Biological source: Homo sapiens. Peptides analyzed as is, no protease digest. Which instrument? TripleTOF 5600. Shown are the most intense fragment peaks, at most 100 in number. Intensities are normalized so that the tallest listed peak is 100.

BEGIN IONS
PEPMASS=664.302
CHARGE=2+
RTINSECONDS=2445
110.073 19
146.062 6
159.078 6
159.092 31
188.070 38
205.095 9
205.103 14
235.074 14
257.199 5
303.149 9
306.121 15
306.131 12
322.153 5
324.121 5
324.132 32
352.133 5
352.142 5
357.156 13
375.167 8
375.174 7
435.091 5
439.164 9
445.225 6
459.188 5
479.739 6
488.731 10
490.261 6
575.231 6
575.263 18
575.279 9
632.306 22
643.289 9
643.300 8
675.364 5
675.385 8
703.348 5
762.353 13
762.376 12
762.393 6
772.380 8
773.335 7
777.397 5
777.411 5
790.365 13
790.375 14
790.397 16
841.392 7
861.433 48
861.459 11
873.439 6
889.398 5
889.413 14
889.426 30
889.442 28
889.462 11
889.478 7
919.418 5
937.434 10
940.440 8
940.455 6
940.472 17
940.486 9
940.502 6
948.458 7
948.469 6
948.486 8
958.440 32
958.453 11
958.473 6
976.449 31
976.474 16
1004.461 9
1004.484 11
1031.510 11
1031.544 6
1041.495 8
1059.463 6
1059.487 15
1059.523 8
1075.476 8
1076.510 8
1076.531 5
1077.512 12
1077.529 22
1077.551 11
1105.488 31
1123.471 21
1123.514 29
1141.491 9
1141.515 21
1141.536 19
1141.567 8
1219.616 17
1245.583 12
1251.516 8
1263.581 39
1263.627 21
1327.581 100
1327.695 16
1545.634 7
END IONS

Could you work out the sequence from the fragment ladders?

Charge 2+ and m/z 664.302 put the neutral mass of the precursor at 1326.589 Da.

y series (read from the C-terminus; start 19.018, water plus a proton):
y1 205.095: +186.077 = W
y2 352.133: +147.038 = M(+15.99)
y3 439.164: +87.031 = S
y? 841.392: +402.228 = residues left unassigned
y? 1004.461: +163.069 = Y
y? 1141.515: +137.054 = H
MH+ minus the last y ion: 186.08 = possibly W, or A + D, or E + G, or S + V

b series, reading in from the N-terminus, initial value a proton (1.007):
b? 324.132: +323.125 = possibly H + W
b? 643.300: +319.168 = possibly R + Y
b? 790.365: +147.065 = F
b? 889.426: +99.061 = V
b? 976.474: +87.048 = S
b? 1123.514: +147.040 = M(+15.99)
End of the b ladder to MH+ - H2O: 186.07 = W

Given the precursor mass, the b ion at 643.300 and the y ion at 841.392 break bonds that are 156.09 apart: R

Sequence with mass gaps: <gap 186.08>HYRFVSM[Oxidation]W.

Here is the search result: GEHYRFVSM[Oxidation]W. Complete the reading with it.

The gap of 186.08 is GE, calculated 186.064.
Its calculated mass is 1326.582 Da, and the precursor gives 1326.589.

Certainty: 0.99
Interpreted peaks: 110.073 is imm H; 159.078 is a2; 159.092 is imm W; 205.095 is y1; 306.121 is b3-H2O; 322.153 is b5++; 324.132 is b3; 352.133 is y2; 375.167 is y3-CH4SO; 439.164 is y3; 445.225 is b7++; 479.739 is b8-H2O++; 488.731 is b8++; 643.300 is b5; 773.335 is b6-NH3; 790.365 is b6; 841.392 is y6; 861.433 is a7; 889.426 is b7; 940.472 is y7-CH4SO; 948.469 is a8; 958.453 is b8-H2O; 976.474 is b8; 1004.461 is y7; 1077.529 is y8-CH4SO; 1105.488 is b9-H2O; 1123.514 is b9; 1141.515 is y8